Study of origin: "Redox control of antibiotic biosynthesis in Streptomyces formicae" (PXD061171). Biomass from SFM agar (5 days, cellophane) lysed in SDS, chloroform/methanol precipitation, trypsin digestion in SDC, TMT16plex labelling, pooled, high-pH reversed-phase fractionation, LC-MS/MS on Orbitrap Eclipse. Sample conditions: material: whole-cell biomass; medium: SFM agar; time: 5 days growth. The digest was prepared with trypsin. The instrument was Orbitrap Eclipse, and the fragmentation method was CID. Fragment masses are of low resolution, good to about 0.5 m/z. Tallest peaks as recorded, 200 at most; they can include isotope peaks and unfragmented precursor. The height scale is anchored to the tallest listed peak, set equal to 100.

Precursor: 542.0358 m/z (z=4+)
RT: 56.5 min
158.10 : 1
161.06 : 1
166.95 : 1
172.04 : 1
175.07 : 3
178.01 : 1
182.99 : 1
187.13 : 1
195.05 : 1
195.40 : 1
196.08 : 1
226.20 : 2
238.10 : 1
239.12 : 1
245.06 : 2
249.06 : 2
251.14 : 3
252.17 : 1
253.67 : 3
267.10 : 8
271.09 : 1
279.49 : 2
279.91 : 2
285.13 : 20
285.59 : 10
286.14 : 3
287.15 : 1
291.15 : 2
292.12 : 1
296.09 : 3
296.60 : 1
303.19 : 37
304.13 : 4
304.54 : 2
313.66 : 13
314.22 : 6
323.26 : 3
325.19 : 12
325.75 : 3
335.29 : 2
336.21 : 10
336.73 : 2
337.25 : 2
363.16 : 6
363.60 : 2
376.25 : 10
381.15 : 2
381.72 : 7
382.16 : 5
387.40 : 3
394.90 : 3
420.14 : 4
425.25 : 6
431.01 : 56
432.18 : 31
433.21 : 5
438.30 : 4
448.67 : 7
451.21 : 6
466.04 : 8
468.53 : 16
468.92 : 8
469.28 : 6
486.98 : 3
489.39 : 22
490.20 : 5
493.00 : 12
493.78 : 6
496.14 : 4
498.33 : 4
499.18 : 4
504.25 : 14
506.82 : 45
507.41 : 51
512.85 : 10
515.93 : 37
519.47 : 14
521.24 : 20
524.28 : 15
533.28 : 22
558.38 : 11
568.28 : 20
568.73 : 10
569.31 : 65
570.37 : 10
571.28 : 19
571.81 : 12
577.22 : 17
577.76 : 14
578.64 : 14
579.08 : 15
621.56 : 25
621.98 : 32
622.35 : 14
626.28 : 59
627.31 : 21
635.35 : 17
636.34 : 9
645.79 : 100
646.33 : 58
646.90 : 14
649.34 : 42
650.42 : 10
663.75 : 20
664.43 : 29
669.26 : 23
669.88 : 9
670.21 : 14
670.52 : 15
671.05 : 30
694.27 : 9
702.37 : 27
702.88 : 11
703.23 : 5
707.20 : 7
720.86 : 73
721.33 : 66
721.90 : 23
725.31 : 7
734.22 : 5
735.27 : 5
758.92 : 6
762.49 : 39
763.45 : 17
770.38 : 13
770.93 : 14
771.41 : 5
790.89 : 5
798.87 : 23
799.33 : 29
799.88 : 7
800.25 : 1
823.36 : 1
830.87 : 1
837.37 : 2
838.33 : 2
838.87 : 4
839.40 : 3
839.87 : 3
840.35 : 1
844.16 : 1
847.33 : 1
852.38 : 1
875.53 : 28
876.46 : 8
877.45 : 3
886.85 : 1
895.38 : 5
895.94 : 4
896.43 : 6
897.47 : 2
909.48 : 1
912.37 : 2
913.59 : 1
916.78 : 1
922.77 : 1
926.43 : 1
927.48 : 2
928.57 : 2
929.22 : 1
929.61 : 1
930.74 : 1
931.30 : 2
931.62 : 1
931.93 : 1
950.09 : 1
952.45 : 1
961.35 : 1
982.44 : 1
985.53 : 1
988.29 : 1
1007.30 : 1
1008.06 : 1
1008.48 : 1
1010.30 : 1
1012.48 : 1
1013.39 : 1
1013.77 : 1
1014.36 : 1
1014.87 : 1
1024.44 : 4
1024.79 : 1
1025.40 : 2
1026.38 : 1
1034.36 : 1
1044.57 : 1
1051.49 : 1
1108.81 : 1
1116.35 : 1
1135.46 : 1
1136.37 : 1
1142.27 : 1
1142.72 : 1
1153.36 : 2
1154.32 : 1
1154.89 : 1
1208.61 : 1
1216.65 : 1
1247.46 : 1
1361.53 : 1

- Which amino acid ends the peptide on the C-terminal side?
  Arginine, i.e. R.

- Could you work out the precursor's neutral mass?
  The expression (m/z − 1.00728) × 4 evaluates to 2164.114 Da.

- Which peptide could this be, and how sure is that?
  #1 [TMTpro]-ALC[Carbamidomethyl]ILHEQGNVGHEQR	99%

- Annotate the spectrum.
  645.79 (y11++), 720.86 (b10++), 569.31 (y4+), 626.28 (y5+), 431.01 (y11+++), 506.82 (b6++), 649.34 (b3+), 762.49 (b4+), 303.19 (y2+), 621.98 (b14+++), 432.18 (y3+), 875.53 (b5+), 702.37 (y12++), 798.87 (b12++), 489.39 (b2+), 627.31 (y5+ isotope), 285.13 (y2-H2O+ or y4++), 663.75 (b9++), 568.28 (y10-H2O++), 571.28 (b7++), 635.35 (b8++), 763.45 (b4+ isotope), 577.22 (y10++), 313.66 (y5++), 770.38 (b11++), 512.85 (y9++), 650.42 (b3+ isotope), 376.25 (b1+), 570.37 (y4+ isotope), 876.46 (b5+ isotope), 725.31 (y6+), 448.67 (y8++), 896.43 (y8+), 363.16 (y6++), 758.92 (y13++), 895.38 (y15++), 433.21 (y3+ isotope), 490.20 (b2+ isotope), 1024.44 (y9+), 838.87 (y14++), 839.40 (y7+), 175.07 (y1+), 897.47 (y8+ isotope)

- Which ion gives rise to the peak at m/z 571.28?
  m/z 571.28 is labelled b7++, which refers to the first 7 residues (ALCILHE), charge 2+.

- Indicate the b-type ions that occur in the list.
  b1, b2, b3, b4, b5, b6, b7, b8, b9, b10, b11, b12 and b14.

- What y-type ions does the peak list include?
  y1, y2, y3, y4, y5, y6, y7, y8, y9, y10, y11, y12, y13, y14 and y15.